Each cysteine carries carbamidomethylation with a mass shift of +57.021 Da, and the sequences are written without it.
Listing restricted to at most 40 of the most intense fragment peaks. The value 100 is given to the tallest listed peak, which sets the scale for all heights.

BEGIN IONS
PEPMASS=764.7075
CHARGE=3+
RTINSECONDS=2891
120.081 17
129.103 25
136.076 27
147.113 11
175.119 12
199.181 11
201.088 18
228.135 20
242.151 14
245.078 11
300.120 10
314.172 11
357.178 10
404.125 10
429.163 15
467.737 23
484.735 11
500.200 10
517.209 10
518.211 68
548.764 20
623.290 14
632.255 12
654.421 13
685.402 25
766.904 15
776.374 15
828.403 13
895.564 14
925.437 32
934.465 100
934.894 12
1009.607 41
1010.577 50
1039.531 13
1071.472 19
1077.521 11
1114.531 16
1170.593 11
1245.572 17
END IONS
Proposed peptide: HYNVSNLGTQMIPGQDINYK - fairly confident
PTMs: none
Chemical formula: C100H154N28O32S
Backbone bonds with an ion: 5 of 19
Precursor neutral mass: 2291.101 Da
Marked peaks:
147.11	y1
934.47	y8
467.74	y8(2+)
828.40	b7
1114.53	b10
1245.57	b11
623.29	b11(2+)
129.10	y1-18
484.74	b9-18(2+)
548.76	b10-18(2+)
357.18	internal QDI
136.08	imm(Y)

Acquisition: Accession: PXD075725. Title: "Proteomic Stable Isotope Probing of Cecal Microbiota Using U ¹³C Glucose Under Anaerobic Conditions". Sample details: organism: mouse cecal microbiota; treatment: 100% U-13C glucose labelling; medium: deoxygenated M9 medium with 0.3 g/L sodium thioglycolate; setting: anaerobic incubation. The digest was prepared with trypsin. Fragmentation was carried out by HCD, with Orbitrap Fusion Lumos as the instrument.